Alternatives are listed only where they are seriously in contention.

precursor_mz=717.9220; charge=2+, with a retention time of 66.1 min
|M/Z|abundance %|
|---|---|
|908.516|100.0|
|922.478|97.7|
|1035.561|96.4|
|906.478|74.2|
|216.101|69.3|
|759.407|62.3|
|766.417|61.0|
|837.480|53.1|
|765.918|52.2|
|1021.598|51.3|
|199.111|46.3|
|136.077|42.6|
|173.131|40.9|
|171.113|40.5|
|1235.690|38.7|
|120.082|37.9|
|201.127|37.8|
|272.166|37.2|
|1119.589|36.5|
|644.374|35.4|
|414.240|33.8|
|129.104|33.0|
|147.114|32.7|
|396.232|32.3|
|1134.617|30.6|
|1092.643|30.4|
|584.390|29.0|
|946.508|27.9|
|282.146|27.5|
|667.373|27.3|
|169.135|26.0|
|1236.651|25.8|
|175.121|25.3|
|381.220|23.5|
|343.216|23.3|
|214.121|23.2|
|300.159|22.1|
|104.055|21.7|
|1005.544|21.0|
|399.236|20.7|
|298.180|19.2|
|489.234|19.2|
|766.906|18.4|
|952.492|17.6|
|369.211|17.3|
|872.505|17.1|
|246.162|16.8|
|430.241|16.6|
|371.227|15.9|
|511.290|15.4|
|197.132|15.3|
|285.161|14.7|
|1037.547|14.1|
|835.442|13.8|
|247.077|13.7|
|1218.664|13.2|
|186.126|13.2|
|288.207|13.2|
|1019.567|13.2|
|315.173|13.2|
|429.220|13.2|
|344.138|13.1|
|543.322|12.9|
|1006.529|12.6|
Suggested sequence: SIAAAIAAVNALHGR
Confidence in the match: 99%
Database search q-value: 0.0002
Protein: RNA-binding protein 39 (RBM39, Q14498)
Position in protein: 480-494
Precursor neutral mass: 1433.829 Da
Termini: one end was not made by the enzyme
Ion assignments: 908.516 y9, 837.480 y8, 1021.598 y10, 173.131 a2, 201.127 b2, 272.166 b3, 414.240 b5, 396.232 b5-18, 1092.643 y11, 667.373 y6, 175.121 y1, 214.121 AAA internal, 369.211 y3, 285.161 AVN internal

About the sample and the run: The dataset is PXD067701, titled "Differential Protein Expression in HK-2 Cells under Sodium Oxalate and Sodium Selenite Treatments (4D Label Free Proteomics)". Species sampled: Homo sapiens. Experimental condition: strain: HK-2; material: cells. Digestion enzyme: trypsin. Instrument: Q Exactive (fragmentation by HCD).